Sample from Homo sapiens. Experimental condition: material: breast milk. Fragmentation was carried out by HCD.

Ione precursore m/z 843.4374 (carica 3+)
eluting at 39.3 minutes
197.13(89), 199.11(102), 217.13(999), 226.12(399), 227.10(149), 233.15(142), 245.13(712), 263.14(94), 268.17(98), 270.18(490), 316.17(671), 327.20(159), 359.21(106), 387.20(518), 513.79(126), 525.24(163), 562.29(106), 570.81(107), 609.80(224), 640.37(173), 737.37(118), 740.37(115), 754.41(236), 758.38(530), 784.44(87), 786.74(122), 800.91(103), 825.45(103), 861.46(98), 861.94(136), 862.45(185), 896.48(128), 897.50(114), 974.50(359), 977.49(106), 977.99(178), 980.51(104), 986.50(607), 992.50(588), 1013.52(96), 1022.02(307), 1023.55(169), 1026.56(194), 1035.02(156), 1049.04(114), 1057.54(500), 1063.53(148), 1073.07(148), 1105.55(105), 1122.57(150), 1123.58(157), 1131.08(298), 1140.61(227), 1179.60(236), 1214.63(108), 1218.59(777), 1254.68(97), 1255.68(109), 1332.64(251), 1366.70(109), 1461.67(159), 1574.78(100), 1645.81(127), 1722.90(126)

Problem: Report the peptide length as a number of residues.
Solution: 24 residues.

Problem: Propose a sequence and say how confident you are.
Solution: GIPFAAPTKALENPQ[+0.9840]PHPGWQGTL (confident, 98%)

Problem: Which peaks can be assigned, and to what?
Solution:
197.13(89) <unassigned>, 199.11(102) <internal-PT>, 217.13(999) <internal-PF-CO>, 226.12(399) <unassigned>, 227.10(149) <internal-PQ[+0.9840]>, 233.15(142) <y2>, 245.13(712) <internal-PF>, 263.14(94) <unassigned>, 268.17(98) <b3>, 270.18(490) <unassigned>, 316.17(671) <internal-PFA>, 327.20(159) <internal-PTK>, 359.21(106) <unassigned>, 387.20(518) <internal-PFAA>, 513.79(126) <unassigned>, 525.24(163) <unassigned>, 562.29(106) <unassigned>, 570.81(107) <unassigned>, 609.80(224) <y11^2+>, 640.37(173) <internal-PTKALE>, 737.37(118) <unassigned>, 740.37(115) <y7-H2O>, 754.41(236) <unassigned>, 758.38(530) <y7>, 784.44(87) <unassigned>, 786.74(122) <y22^3+>, 800.91(103) <unassigned>, 825.45(103) <unassigned>, 861.46(98) <unassigned>, 861.94(136) <unassigned>, 862.45(185) <unassigned>, 896.48(128) <unassigned>, 897.50(114) <unassigned>, 974.50(359) <unassigned>, 977.49(106) <y18-H2O^2+>, 977.99(178) <y18-NH3^2+>, 980.51(104) <unassigned>, 986.50(607) <y18^2+>, 992.50(588) <y9>, 1013.52(96) <unassigned>, 1022.02(307) <y19^2+>, 1023.55(169) <unassigned>, 1026.56(194) <unassigned>, 1035.02(156) <unassigned>, 1049.04(114) <y20-NH3^2+>, 1057.54(500) <y20^2+>, 1063.53(148) <unassigned>, 1073.07(148) <unassigned>, 1105.55(105) <unassigned>, 1122.57(150) <y21-NH3^2+>, 1123.58(157) <unassigned>, 1131.08(298) <y21^2+>, 1140.61(227) <unassigned>, 1179.60(236) <y22^2+>, 1214.63(108) <unassigned>, 1218.59(777) <y11>, 1254.68(97) <unassigned>, 1255.68(109) <unassigned>, 1332.64(251) <y12>, 1366.70(109) <unassigned>, 1461.67(159) <y13>, 1574.78(100) <y14>, 1645.81(127) <y15>, 1722.90(126) <unassigned>